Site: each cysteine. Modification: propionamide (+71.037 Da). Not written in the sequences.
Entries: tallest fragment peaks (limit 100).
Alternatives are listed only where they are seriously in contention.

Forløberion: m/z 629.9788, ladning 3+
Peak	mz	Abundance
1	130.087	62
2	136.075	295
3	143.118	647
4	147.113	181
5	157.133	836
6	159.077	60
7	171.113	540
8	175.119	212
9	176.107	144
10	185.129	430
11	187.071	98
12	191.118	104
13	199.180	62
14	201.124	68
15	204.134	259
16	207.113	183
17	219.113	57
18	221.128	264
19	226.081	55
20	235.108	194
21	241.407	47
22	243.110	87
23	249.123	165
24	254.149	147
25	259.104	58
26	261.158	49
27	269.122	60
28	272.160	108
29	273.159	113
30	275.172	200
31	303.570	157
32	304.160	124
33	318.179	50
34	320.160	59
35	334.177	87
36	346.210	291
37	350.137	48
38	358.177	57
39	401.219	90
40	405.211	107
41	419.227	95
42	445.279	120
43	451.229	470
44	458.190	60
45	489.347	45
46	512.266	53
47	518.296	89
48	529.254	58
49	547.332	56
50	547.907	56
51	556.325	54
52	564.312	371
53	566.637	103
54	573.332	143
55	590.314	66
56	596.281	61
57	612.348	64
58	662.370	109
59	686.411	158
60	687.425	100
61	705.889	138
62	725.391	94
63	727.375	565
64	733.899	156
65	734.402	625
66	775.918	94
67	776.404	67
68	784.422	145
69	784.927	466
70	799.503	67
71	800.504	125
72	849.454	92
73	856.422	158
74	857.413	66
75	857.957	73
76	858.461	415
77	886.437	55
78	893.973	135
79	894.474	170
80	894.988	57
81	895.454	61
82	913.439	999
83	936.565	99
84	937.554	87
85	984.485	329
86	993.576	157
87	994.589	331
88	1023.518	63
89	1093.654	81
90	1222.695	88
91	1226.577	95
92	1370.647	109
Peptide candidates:
  AISFVGSNQAGEYIFER - near certain, 99%
Elemental formula: C85H126N22O27
Error: -0.9 ppm
Bond coverage: 13 of 16
Protein: Methylmalonate-semialdehyde/malonate-semialdehyde dehydrogenase [acylating], mitochondrial (ALDH6A1, Q07536)
Location: 258-274
Order not fixed by the main ion series: A1-I2, G6-S7, N8-Q9
Peak annotations:
913.439,y7
157.133,a2
727.375,y5
451.229,y3
185.129,b2
564.312,y4
984.485,y8
136.075,imm Y
175.119,y1
856.422,y6
254.149,b3-H2O
304.160,y2
1370.647,y12
272.160,b3
419.227,b4
1226.577,y10
401.219,b4-H2O
518.296,b5
334.177,SFV internal
259.104,GSN internal
886.437,b9-H2O
Apparently also in the isolation window: VAFTGSTEVGHLIQVAAGK, 3+, precursor 629.01. Ions: y1 147.113, b2 171.113, y2 204.134, y3 275.172, b3 318.179, y4 346.210, y5 445.279, y6 573.332, y8 799.503, y9 936.565, y10 993.576

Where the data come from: Origin (species): Bos taurus. Recorded for this sample: strain: German Holstein; material: kidney cortex and medulla; medium: total mixed ration, 15% crude protein. The digestion used trypsin. Run on Q Exactive HF.